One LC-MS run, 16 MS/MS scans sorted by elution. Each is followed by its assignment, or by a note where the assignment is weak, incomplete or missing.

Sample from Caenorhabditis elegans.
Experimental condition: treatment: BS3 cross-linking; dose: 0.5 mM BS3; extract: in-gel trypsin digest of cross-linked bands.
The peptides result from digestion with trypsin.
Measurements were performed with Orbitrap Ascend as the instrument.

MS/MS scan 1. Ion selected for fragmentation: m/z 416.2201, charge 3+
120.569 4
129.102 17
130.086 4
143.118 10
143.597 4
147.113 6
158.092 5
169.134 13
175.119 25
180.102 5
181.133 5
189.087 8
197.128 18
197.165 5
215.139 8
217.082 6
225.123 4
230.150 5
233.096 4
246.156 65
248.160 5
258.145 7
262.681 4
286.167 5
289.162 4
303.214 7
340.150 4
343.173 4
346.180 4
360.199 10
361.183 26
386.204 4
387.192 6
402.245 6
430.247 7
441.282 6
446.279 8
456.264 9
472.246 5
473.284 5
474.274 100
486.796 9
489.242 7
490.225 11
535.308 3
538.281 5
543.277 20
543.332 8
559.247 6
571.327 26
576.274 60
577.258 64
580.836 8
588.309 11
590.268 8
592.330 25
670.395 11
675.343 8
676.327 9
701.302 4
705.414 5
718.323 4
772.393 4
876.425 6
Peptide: KTMIPVSEN(+0.98)AR (near certain, 99%)
Monoisotopic mass: 1245.6387 Da | Bonds covered: 8 of 10 | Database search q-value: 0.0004 | Protein match: Mitotic chromosome and X-chromosome-associated protein mix-1 (mix-1, Q09591) | Location: 580-590 | Taxon: Caenorhabditis elegans | Neutral mass: 1245.638 Da
Peak identities: 175.119 y1 +R, 246.156 y2 +A, 361.183 y3 +N(+0.98), 490.225 y4 +E, 577.258 y5 +S, 676.327 y6 +V, 387.192 y7++ +P, 230.150 b2 +KT, 474.274 b4 +MI, 571.327 b5 +P, 286.167 b5++, 670.395 b6 +V, 158.092 y1-NH3, 343.173 y3-H2O, 559.247 y5-H2O, 456.264 b4-H2O, 446.279 a4, 543.332 a5, 169.134 internal PV-CO, 189.087 internal SE-CO, 197.128 internal PV, 217.082 internal SE, 233.096 internal TM, 346.180 internal TMI

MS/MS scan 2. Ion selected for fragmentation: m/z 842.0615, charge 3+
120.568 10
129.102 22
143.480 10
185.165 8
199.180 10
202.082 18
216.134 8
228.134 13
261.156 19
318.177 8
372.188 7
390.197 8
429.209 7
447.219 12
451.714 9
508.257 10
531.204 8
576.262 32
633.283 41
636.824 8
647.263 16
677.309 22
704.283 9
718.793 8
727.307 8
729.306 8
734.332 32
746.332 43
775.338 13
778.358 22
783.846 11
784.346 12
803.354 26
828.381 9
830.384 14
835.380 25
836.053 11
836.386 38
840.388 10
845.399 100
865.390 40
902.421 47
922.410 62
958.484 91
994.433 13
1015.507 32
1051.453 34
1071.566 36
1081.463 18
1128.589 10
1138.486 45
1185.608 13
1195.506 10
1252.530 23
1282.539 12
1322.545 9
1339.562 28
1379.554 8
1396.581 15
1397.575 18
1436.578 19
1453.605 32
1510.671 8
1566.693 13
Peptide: SKDSNDVVILNSNSESTTGEE(+57.02)NK (toss-up, 45%); else SKDSNDVVILNSNSESTTGE(+57.02)ENK (long shot, 25%)
The site of the modification is ambiguous.
Neutral mass: 2523.163 Da
Peak identities under the best match: 261.156 y2 +NK, 447.219 y3 +E(+57.02), 576.262 y4 +E, 633.283 y5 +G, 734.332 y6 +T, 835.380 y7 +T, 922.410 y8 +S, 1051.453 y9 +E, 1138.486 y10 +S, 1252.530 y11 +N, 1339.562 y12 +S, 1453.605 y13 +N, 727.307 y13++, 1566.693 y14 +L, 783.846 y14++, 840.388 y15++ +I, 216.134 b2 +SK, 647.263 b6, 746.332 b7 +V, 845.399 b8 +V, 958.484 b9 +I, 1071.566 b10 +L, 1185.608 b11 +N, 636.824 b12++ +S, 129.102 y1-H2O, 429.209 y3-H2O, 1322.545 y12-NH3, 1436.578 y13-NH3, 718.793 y13-NH3++, 775.338 y14-NH3++, 729.306 b7-NH3, 828.381 b8-NH3, 836.053 precursor-H2O+++, 836.386 precursor-NH3+++, 202.082 internal SN, 228.134 internal LN, 784.346 y14++ isotope

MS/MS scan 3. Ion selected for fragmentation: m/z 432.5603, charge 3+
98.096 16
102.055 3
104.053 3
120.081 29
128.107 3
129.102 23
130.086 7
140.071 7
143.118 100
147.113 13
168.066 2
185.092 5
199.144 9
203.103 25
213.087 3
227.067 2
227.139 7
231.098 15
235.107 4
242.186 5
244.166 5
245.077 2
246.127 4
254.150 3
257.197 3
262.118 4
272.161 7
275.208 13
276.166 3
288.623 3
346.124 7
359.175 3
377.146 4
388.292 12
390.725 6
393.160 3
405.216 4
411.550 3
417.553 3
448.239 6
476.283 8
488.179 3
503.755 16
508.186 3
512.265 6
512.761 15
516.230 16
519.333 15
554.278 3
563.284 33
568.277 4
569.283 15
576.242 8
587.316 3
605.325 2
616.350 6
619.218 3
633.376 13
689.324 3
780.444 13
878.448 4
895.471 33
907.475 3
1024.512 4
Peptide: (+57.02)-ITEDFNMLKK (very likely, 90%)
Monoisotopic mass: 1294.6591 Da | Bonds covered: 9 of 9 | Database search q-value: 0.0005 | Protein match: Mitotic chromosome and X-chromosome-associated protein mix-1 (mix-1, Q09591) | Location: 1023-1032 | Taxon: Caenorhabditis elegans | Neutral mass: 1294.659 Da
Peak identities: 147.113 y1 +K, 275.208 y2 +K, 388.292 y3 +L, 519.333 y4 +M, 633.376 y5 +N, 780.444 y6 +F, 390.725 y6++, 895.471 y7 +D, 448.239 y7++, 1024.512 y8 +E, 512.761 y8++, 563.284 y9++ +T, 272.161 b2 +(+57.02)-IT, 516.230 b4 +ED, 129.102 y1-H2O, 130.086 y1-NH3, 257.197 y2-H2O, 616.350 y5-NH3, 878.448 y7-NH3, 503.755 y8-H2O++, 554.278 y9-H2O++, 254.150 b2-H2O, 143.118 a1, 244.166 a2, 203.103 internal TE-CO, 213.087 internal TE-H2O, 227.067 internal ED-H2O, 231.098 internal TE, 242.186 internal LK, 245.077 internal ED, 262.118 internal FN, 346.124 internal TED, 359.175 internal NML, 377.146 internal DFN, 393.160 internal FNM, 508.186 internal DFNM, 102.055 imm E, 104.053 imm M, 120.081 imm F

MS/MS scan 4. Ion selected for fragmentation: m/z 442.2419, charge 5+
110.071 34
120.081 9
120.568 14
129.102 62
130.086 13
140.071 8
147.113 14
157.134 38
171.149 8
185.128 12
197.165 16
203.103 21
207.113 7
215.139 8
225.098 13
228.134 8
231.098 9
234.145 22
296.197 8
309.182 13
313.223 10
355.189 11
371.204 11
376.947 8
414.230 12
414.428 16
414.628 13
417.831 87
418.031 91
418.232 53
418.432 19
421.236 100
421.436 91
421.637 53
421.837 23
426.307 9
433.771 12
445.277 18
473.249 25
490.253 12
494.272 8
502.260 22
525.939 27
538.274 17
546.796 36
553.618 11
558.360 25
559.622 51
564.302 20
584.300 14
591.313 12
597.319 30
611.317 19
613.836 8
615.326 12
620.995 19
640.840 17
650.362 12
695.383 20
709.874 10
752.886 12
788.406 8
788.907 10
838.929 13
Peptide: KLALTASH(+57.02)INQMFPNIHSK (long shot, 25%); else KLALTASHINQM(+57.02)FPNIHSK (long shot, 10%)
The site of the modification is ambiguous.
Neutral mass: 2206.173 Da
Peak identities under the best match: 147.113 y1 +K, 234.145 y2 +S, 371.204 y3 +H, 695.383 y6 +PNI, 313.223 b3 +KLA, 426.307 b4 +L, 129.102 y1-H2O, 130.086 y1-NH3, 296.197 b3-NH3, 110.071 imm H, 120.081 imm F

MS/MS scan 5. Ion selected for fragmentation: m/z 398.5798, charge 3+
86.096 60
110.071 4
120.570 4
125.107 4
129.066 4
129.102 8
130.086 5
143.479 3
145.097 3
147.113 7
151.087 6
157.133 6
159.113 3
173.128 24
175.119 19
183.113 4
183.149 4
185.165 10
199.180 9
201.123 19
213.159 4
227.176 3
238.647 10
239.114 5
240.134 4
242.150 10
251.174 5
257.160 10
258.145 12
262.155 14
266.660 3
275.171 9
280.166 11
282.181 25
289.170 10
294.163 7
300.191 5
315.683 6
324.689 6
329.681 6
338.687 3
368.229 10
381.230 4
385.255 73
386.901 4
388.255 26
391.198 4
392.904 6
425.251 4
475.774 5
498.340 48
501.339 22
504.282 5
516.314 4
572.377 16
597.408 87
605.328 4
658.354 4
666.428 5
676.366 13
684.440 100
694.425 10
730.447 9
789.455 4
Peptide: KKELTALLQK with a sodium ion in place of a proton (+21.982 Da); the site is not settled (very likely, 90%)
Protein match: Mitotic chromosome and X-chromosome-associated protein mix-1 (mix-1, Q09591) | Location: 806-815 | Taxon: Caenorhabditis elegans | Neutral mass: 1192.718 Da
Peak identities: 147.113 y1 +K, 275.171 y2 +Q, 388.255 y3 +L, 501.339 y4 +L, 251.174 y4++, 572.377 y5 +A, 129.102 b2++ +KK, 130.086 y1-NH3, 257.160 y2-H2O, 258.145 y2-NH3, 391.198 b3-NH3, 504.282 b4-NH3, 605.328 b5-NH3, 676.366 b6-NH3, 338.687 b6-NH3++, 789.455 b7-NH3, 392.904 precursor-NH3+++, 86.096 imm L/I

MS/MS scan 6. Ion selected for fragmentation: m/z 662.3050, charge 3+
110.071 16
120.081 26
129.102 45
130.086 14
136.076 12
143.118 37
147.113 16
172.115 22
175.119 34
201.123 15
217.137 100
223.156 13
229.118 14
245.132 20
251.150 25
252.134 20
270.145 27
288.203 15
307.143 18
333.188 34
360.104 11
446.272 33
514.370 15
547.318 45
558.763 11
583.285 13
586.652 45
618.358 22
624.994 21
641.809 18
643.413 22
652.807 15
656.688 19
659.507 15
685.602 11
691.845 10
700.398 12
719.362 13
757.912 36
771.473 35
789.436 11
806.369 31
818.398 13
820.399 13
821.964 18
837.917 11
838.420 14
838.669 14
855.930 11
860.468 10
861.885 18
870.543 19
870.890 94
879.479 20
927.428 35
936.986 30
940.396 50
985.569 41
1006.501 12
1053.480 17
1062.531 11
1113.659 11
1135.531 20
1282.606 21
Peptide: MLEDDVFEDTANK(+57.02)IC(+57.02)K (toss-up, 50%); else MLEDDVFED(+57.02)TANKIC(+57.02)K (long shot, 20%)
The site of the modification is ambiguous.
Neutral mass: 1983.893 Da
Peak identities under the best match: 147.113 y1 +K, 307.143 y2 +C(+57.02), 1006.501 y8, 1135.531 y9 +E, 1282.606 y10 +F, 641.809 y10++, 806.369 y13++ +DDV, 870.890 y14++ +E, 927.428 y15++ +L, 245.132 b2 +ML, 129.102 y1-H2O, 130.086 y1-NH3, 861.885 y14-H2O++, 217.137 a2, 360.104 internal EDD, 120.081 imm F

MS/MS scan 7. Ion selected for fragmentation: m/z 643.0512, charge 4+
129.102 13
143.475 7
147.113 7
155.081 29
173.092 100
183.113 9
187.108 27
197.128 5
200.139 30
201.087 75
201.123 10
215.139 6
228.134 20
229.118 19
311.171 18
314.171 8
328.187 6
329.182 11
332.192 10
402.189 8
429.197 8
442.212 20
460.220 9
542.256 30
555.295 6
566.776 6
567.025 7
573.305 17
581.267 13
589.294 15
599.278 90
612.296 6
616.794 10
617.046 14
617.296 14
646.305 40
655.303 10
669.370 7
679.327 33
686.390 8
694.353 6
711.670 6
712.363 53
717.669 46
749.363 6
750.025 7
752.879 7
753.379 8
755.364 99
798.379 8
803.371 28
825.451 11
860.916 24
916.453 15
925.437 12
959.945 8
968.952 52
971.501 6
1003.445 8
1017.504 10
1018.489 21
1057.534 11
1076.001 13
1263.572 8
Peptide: AELDVSESELK(+57.02)DMTIMMEQGQK (long shot, 15%); else AELDVSESELKD(+57.02)MTIMMEQGQK (long shot, 5%); else AELDVSESE(+57.02)LKDMTIMMEQGQK (long shot, 5%); else AELDVSE(+57.02)SELKDMTIMMEQGQK (long shot, 5%)
The site of the modification is ambiguous.
Neutral mass: 2568.176 Da
Peak identities under the best match: 147.113 y1 +K, 332.192 y3 +GQ, 589.294 y5 +EQ, 201.087 b2 +AE, 314.171 b3 +L, 429.197 b4 +D, 803.371 b14++, 925.437 b16++ +IM, 129.102 y1-H2O, 968.952 y16-H2O++, 173.092 a2, 328.187 internal LDV

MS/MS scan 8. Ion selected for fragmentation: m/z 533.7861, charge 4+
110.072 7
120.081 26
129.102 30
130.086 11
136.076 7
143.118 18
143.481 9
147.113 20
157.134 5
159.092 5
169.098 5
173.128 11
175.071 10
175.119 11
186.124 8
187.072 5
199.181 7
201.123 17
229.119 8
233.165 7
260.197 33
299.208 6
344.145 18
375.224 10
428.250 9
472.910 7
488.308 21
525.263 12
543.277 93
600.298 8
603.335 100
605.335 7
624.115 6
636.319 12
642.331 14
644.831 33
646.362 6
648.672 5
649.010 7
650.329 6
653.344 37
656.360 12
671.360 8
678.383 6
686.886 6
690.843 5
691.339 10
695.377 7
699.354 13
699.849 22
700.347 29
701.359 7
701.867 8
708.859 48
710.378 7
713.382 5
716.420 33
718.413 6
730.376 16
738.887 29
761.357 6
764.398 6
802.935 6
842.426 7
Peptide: KGIEDLGEK(+57.02)FNQLDLDLK (likely, 70%)
Neutral mass: 2131.115 Da
Peak identities: 147.113 y1 +K, 260.197 y2 +L, 375.224 y3 +D, 488.308 y4 +L, 603.335 y5 +D, 716.420 y6 +L, 710.378 y11++, 738.887 y12++ +G, 186.124 b2 +KG, 299.208 b3 +I, 428.250 b4 +E, 543.277 b5 +D, 656.360 b6 +L, 713.382 b7 +G, 842.426 b8 +E, 644.831 b11++ +K(+57.02)FN, 708.859 b12++ +Q, 472.910 b12+++, 129.102 y1-H2O, 130.086 y1-NH3, 701.867 y11-NH3++, 730.376 y12-NH3++, 169.098 b2-NH3, 525.263 b5-H2O, 695.377 b7-H2O, 636.319 b11-NH3++, 699.849 b12-H2O++, 700.347 b12-NH3++, 187.072 internal GE, 201.123 internal DL-CO, 229.119 internal DL, 344.145 internal DLD, 120.081 imm F

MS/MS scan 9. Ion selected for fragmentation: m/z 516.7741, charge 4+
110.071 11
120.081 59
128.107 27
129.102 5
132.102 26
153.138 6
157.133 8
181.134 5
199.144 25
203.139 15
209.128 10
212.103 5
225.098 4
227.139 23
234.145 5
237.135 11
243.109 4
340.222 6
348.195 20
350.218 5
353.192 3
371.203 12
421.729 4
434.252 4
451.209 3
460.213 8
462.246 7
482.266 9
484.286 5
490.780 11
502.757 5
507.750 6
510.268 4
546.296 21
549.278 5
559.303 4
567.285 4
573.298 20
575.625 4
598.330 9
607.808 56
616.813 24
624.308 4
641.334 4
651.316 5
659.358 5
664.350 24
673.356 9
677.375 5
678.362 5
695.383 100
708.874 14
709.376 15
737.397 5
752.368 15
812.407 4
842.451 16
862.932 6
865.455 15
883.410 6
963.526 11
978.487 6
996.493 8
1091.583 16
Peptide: (+42.01)-LALTASHINQMFPNIHSK (likely, 80%)
Neutral mass: 2063.067 Da
Peak identities: 234.145 y2 +SK, 371.203 y3 +H, 484.286 y4 +I, 598.330 y5 +N, 695.383 y6 +P, 348.195 y6++, 842.451 y7 +F, 421.729 y7++, 812.407 y14++, 862.932 y15++ +T, 575.625 y15+++, 227.139 b2 +(+42.01)-LA, 340.222 b3 +L, 963.526 b9, 482.266 b9++, 1091.583 b10 +Q, 546.296 b10++, 129.102 y1-H2O, 353.192 y3-H2O, 677.375 y6-H2O, 678.362 y6-NH3, 209.128 b2-H2O, 128.107 a1, 199.144 a2, 212.103 internal PN, 225.098 internal SH, 243.109 internal NQ, 462.246 internal PNIH, 549.278 internal PNIHS, 110.071 imm H, 120.081 imm F

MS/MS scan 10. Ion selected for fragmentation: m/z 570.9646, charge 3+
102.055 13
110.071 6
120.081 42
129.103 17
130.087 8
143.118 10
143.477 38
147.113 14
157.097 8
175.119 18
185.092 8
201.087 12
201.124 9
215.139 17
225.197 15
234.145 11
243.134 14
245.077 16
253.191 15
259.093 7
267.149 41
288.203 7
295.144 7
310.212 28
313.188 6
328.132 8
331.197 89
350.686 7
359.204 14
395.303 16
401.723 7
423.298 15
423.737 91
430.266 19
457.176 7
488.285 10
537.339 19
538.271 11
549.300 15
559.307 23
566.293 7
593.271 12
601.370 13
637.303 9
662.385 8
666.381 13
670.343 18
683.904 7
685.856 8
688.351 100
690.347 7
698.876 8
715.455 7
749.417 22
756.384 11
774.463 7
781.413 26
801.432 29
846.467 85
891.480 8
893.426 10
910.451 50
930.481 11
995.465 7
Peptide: (+26.02)-ILGLNEDEIEEVPSK (very likely, 85%)
Monoisotopic mass: 1709.8723 Da | Bonds covered: 13 of 14 | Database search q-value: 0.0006 | Protein match: Condensin complex subunit capg-1 (capg-1, G5EFJ4) | Location: 1025-1039 | Taxon: Caenorhabditis elegans | Neutral mass: 1709.872 Da
Peak identities: 147.113 y1 +K, 234.145 y2 +S, 331.197 y3 +P, 430.266 y4 +V, 559.307 y5 +E, 688.351 y6 +E, 801.432 y7 +I, 930.481 y8 +E, 253.191 b2 +(+26.02)-IL, 310.212 b3 +G, 423.298 b4 +L, 537.339 b5 +N, 666.381 b6 +E, 781.413 b7 +D, 910.451 b8 +E, 129.103 y1-H2O, 130.087 y1-NH3, 313.188 y3-H2O, 157.097 y3-H2O++, 670.343 y6-H2O, 893.426 b8-NH3, 225.197 a2, 395.303 a4, 185.092 internal PS, 215.139 internal EI-CO, 243.134 internal EI, 245.077 internal ED, 259.093 internal EE, 102.055 imm E

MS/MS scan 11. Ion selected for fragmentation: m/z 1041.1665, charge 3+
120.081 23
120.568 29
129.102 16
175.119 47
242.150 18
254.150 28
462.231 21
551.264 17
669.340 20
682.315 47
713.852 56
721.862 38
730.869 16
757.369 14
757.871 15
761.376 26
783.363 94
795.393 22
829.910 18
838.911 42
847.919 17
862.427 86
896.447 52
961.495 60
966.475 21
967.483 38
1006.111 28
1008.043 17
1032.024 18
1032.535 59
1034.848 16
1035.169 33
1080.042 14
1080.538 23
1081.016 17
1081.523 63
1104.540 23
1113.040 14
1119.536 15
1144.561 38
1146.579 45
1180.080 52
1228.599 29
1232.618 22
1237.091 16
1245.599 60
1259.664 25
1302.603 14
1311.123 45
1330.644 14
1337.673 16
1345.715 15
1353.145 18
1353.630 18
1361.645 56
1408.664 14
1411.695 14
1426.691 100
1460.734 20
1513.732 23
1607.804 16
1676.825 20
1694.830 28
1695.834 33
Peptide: GTLQTMMAENIRD(+57.02)NTELNAVTTELQDR (long shot, 35%); else GTLQTMMAENIRDNTE(+57.02)LNAVTTELQDR (long shot, 35%)
The site of the modification is ambiguous.
Neutral mass: 3120.478 Da
Peak identities under the best match: 175.119 y1 +R, 761.376 y6, 862.427 y7 +T, 961.495 y8 +V, 1032.535 y9 +A, 1146.579 y10 +N, 1259.664 y11 +L, 966.475 y16++, 1080.042 y18++ +NI, 1144.561 y19++ +E, 1180.080 y20++ +A, 1245.599 y21++ +M, 1311.123 y22++ +M, 1361.645 y23++ +T, 1081.016 b19++, 1237.091 y21-NH3++, 1302.603 y22-NH3++, 1353.145 y23-NH3++, 254.150 b3-H2O, 1035.169 precursor-H2O+++, 1080.538 y18++ isotope

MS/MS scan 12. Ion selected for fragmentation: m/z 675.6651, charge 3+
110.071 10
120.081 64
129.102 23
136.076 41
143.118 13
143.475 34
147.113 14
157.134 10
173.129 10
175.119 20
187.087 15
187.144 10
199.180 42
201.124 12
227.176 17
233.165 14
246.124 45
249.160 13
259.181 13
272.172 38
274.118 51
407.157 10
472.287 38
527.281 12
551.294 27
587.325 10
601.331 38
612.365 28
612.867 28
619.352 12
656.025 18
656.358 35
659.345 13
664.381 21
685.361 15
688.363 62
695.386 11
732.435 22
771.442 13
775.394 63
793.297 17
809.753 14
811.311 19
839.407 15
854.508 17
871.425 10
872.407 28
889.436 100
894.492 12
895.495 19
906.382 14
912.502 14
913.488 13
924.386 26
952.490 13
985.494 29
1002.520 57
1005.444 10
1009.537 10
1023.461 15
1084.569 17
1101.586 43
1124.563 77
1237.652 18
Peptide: SWMSD(+57.02)FIVLNSSESLPR (toss-up, 60%); else SWM(+57.02)SDFIVLNSSESLPR (long shot, 15%)
The site of the modification is ambiguous.
Neutral mass: 2023.973 Da
Peak identities under the best match: 175.119 y1 +R, 272.172 y2 +P, 472.287 y4 +SL, 601.331 y5 +E, 688.363 y6 +S, 775.394 y7 +S, 889.436 y8 +N, 1002.520 y9 +L, 1101.586 y10 +V, 551.294 y10++, 274.118 b2 +SW, 811.311 b6, 924.386 b7 +I, 1023.461 b8 +V, 871.425 y8-H2O, 872.407 y8-NH3, 985.494 y9-NH3, 1084.569 y10-NH3, 793.297 b6-H2O, 906.382 b7-H2O, 1005.444 b8-H2O, 246.124 a2, 173.129 internal SL-CO, 201.124 internal SL, 407.157 internal SD(+57.02)F, 120.081 imm F

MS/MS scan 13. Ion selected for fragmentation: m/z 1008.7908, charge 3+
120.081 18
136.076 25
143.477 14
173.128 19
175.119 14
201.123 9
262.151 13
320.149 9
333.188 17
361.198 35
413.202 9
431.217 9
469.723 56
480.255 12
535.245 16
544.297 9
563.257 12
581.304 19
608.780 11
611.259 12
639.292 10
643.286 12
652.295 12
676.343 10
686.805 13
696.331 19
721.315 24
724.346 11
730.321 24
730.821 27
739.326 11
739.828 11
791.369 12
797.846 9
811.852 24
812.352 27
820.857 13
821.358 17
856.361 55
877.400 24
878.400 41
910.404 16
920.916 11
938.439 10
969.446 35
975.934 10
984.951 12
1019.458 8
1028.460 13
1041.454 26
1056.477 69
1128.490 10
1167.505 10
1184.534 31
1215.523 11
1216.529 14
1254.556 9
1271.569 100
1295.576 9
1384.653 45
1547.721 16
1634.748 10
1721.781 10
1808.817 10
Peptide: M(+15.99)ST(-18.01)LHALADMFSSSYLSQSLC(+57.02)DTFASR (toss-up, 50%); else M(+15.99)S(-18.01)TLHALADMFSSSYLSQSLC(+57.02)DTFASR (long shot, 35%)
The site of the modification is ambiguous.
Protein match: Condensin complex subunit 1 (dpy-28, Q9U2M1) | Location: 396-422 | Taxon: Caenorhabditis elegans | Neutral mass: 3023.351 Da
Peak identities under the best match: 175.119 y1 +R, 262.151 y2 +S, 333.188 y3 +A, 480.255 y4 +F, 581.304 y5 +T, 696.331 y6 +D, 856.361 y7 +C(+57.02), 969.446 y8 +L, 1056.477 y9 +S, 1184.534 y10 +Q, 1271.569 y11 +S, 1384.653 y12 +L, 1547.721 y13 +Y, 1634.748 y14 +S, 1721.781 y15 +S, 1808.817 y16 +S, 639.292 b6, 320.149 b6++, 938.439 b9 +LAD, 469.723 b9++, 535.245 b10++ +M, 608.780 b11++ +F, 652.295 b12++ +S, 739.326 b14++ +SS, 820.857 b15++ +Y, 877.400 b16++ +L, 920.916 b17++ +S, 984.951 b18++ +Q, 1028.460 b19++ +S, 1167.505 y10-NH3, 1128.490 y20-NH3++, 643.286 b12-H2O++, 686.805 b13-H2O++, 730.321 b14-H2O++, 811.852 b15-H2O++, 975.934 b18-H2O++, 1019.458 b19-H2O++, 173.128 internal LS-CO, 201.123 internal LS, 120.081 imm F, 136.076 imm Y, 730.821 b14-H2O++ isotope, 739.828 b14++ isotope, 812.352 b15-H2O++ isotope, 821.358 b15++ isotope

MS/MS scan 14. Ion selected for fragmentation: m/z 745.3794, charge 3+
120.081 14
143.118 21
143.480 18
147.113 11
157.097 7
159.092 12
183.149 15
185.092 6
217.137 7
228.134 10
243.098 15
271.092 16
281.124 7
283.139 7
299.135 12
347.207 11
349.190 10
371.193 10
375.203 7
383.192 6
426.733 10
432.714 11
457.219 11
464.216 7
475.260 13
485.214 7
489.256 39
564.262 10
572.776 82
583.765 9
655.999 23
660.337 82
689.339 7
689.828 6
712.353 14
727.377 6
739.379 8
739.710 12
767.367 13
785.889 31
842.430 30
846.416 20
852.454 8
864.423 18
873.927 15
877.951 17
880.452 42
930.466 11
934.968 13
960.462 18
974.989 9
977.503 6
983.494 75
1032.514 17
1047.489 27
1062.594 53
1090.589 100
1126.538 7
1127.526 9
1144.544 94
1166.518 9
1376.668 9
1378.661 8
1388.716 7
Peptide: GLGFLQEIPIPSNWPVDAMK + a sodium ion in place of a proton (+21.982 Da) (site open) (very likely, 90%)
Protein match: Condensin complex subunit capg-1 (capg-1, G5EFJ4) | Location: 253-272 | Taxon: Caenorhabditis elegans | Neutral mass: 2233.116 Da
Peak identities: 147.113 y1 +K, 349.190 y3 +AM, 464.216 y4 +D, 660.337 y6 +PV, 846.416 y7 +W, 960.462 y8 +N, 1047.489 y9 +S, 1144.544 y10 +P, 572.776 y10++, 873.927 y15++, 930.466 y16++ +L, 1032.514 y18++ +GF, 228.134 b3 +GLG, 375.203 b4 +F, 767.367 b7 +LQE(+21.98), 880.452 b8 +I, 977.503 b9 +P, 1090.589 b10 +I, 1388.716 b13 +PSN, 1126.538 y10-H2O, 1127.526 y10-NH3, 564.262 y10-NH3++, 143.118 a2, 347.207 a4, 852.454 a8, 1062.594 a10, 739.379 precursor-H2O+++, 739.710 precursor-NH3+++, 157.097 internal PS-CO, 185.092 internal PS, 281.124 internal PSN-H2O, 299.135 internal PSN, 383.192 internal PVDA, 485.214 internal PSNW, 120.081 imm F, 159.092 imm W

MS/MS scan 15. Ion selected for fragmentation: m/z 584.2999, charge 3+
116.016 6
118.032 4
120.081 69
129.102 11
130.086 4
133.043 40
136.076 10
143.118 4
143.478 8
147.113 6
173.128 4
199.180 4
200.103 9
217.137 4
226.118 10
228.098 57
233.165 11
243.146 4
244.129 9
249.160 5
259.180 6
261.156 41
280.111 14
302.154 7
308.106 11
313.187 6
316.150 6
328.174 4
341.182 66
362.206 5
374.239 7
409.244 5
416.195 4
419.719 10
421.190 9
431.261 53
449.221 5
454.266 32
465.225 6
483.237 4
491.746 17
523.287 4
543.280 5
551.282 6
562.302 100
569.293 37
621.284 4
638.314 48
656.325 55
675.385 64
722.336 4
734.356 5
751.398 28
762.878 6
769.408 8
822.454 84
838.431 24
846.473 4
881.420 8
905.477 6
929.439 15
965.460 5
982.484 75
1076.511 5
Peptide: (+26.02)-SNILDSIC(+57.02)FIMGINK (very likely, 85%)
Monoisotopic mass: 1749.8794 Da | Bonds covered: 13 of 14 | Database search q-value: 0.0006 | Protein match: Mitotic chromosome and X-chromosome-associated protein mix-1 (mix-1, Q09591) | Location: 39-53 | Taxon: Caenorhabditis elegans | Neutral mass: 1749.878 Da
Peak identities: 147.113 y1 +K, 261.156 y2 +N, 374.239 y3 +I, 431.261 y4 +G, 562.302 y5 +M, 675.385 y6 +I, 822.454 y7 +F, 982.484 y8 +C(+57.02), 491.746 y8++, 228.098 b2 +(+26.02)-SN, 341.182 b3 +I, 454.266 b4 +L, 569.293 b5 +D, 656.325 b6 +S, 769.408 b7 +I, 929.439 b8 +C(+57.02), 1076.511 b9 +F, 129.102 y1-H2O, 130.086 y1-NH3, 243.146 y2-H2O, 244.129 y2-NH3, 965.460 y8-NH3, 483.237 y8-NH3++, 551.282 b5-H2O, 638.314 b6-H2O, 751.398 b7-H2O, 200.103 a2, 313.187 a3, 280.111 internal C(+57.02)F-CO, 302.154 internal IMG, 308.106 internal C(+57.02)F, 316.150 internal LDS, 416.195 internal MGIN, 421.190 internal IC(+57.02)F, 449.221 internal FIMG, 120.081 imm F, 133.043 imm C(cam)

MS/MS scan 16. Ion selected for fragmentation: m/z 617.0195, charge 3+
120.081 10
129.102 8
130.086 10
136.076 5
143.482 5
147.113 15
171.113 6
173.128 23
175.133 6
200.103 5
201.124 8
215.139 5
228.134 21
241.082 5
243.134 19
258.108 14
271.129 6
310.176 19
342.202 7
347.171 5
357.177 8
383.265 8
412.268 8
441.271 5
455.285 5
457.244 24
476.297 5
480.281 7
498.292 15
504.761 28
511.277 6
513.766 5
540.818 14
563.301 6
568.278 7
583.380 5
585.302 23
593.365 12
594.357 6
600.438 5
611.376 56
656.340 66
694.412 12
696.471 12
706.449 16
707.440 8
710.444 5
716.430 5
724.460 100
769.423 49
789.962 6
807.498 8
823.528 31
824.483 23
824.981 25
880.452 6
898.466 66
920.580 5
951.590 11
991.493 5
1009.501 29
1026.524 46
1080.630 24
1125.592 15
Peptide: (+42.01)-KVIDLIVQELAQFYK (very likely, 90%)
Monoisotopic mass: 1848.0397 Da | Bonds covered: 13 of 14 | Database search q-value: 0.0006 | Protein match: Condensin complex subunit capg-1 (capg-1, G5EFJ4) | Location: 611-625 | Taxon: Caenorhabditis elegans | Neutral mass: 1848.037 Da
Peak identities: 147.113 y1 +K, 310.176 y2 +Y, 457.244 y3 +F, 585.302 y4 +Q, 656.340 y5 +A, 769.423 y6 +L, 898.466 y7 +E, 1026.524 y8 +Q, 513.766 y8++, 1125.592 y9 +V, 563.301 y9++, 171.113 b1 +(+42.01)-K, 383.265 b3 +VI, 498.292 b4 +D, 611.376 b5 +L, 724.460 b6 +I, 823.528 b7 +V, 412.268 b7++, 951.590 b8 +Q, 476.297 b8++, 1080.630 b9 +E, 540.818 b9++, 129.102 y1-H2O, 130.086 y1-NH3, 568.278 y4-NH3, 880.452 y7-H2O, 1009.501 y8-NH3, 504.761 y8-H2O++, 480.281 b4-H2O, 593.365 b5-H2O, 706.449 b6-H2O, 707.440 b6-NH3, 583.380 a5, 200.103 internal AQ, 215.139 internal EL-CO, 228.134 internal VQ, 243.134 internal EL, 258.108 internal QE, 342.202 internal IDL, 347.171 internal AQF, 357.177 internal VQE, 441.271 internal VIDL, 455.285 internal IDLI, 120.081 imm F, 136.076 imm Y